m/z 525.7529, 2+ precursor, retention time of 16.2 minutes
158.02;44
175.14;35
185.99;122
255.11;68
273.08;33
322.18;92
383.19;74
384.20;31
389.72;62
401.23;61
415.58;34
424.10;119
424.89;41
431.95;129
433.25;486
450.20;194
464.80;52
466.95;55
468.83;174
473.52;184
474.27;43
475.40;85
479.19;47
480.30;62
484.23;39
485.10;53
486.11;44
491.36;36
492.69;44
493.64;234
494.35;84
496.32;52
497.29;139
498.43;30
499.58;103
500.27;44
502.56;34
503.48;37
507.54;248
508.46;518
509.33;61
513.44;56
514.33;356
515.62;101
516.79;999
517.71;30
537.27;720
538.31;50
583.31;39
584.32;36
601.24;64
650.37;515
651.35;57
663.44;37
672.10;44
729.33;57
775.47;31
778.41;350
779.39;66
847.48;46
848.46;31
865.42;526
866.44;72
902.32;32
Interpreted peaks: [(175.14, "y_1"), (185.99, "b_2"), (255.11, "b_3-H2O"), (273.08, "b_3"), (322.18, "y_2"), (383.19, "b_4-H2O"), (389.72, "y_6++"), (401.23, "b_4"), (433.25, "y_7++ or y_3-NH3"), (450.20, "y_3"), (468.83, "y_8++"), (496.32, "b_5-H2O"), (497.29, "b_5-NH3"), (498.43, "b_5-NH3 isotope"), (514.33, "b_5"), (516.79, "precursor-H2O++"), (537.27, "y_4"), (538.31, "y_4 isotope"), (583.31, "b_6-H2O"), (601.24, "b_6"), (650.37, "y_5"), (651.35, "y_5 isotope"), (729.33, "b_7"), (778.41, "y_6"), (779.39, "y_6 isotope"), (847.48, "y_7-H2O"), (865.42, "y_7"), (866.44, "y_7 isotope")]
Peptide: NASQLSQM(ox)R - secure, 99%
Elemental formula: C40H71N15O16S | Precursor mass error: -1.1 ppm | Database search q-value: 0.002 | Neutral mass: 1049.491 Da | Order taken from the database: none

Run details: The digest was prepared with trypsin. Spectra were acquired by CID fragmentation; the instrument was LTQ Orbitrap Velos. Fragments were measured at unit resolution, so match them within 0.5 m/z.